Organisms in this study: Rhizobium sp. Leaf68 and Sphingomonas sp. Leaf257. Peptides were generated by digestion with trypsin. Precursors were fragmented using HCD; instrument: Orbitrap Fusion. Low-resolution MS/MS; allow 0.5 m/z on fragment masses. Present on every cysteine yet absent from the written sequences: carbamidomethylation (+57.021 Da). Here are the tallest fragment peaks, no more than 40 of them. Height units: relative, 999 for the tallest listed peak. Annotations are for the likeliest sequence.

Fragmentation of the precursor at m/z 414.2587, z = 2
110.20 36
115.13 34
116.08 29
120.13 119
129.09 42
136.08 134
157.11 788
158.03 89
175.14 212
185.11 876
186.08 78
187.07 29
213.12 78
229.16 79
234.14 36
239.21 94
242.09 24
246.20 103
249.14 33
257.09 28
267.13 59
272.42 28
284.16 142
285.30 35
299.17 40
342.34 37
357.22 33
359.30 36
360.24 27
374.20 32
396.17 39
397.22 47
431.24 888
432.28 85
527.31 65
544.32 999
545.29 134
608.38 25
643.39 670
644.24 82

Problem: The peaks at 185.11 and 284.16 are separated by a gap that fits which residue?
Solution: The gap is 99.05, which matches valine (V), residue mass 99.07.

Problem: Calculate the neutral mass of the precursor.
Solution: That works out to 826.503 Da: (m/z − 1.00728) × 2.

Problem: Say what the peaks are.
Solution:
y1 175.14
y2 246.20
y3 374.20
y4 431.24
y5 544.32
y6 643.39
b2 185.11
b3 284.16
b4 397.22
y2-NH3 229.16
y3-NH3 357.22
y5-NH3 527.31
a2 or y1-H2O 157.11
y4 13C 432.28
y5 13C 545.29
y6 13C 644.24

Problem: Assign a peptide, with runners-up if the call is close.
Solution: ALVLGQAR
How sure: 0.99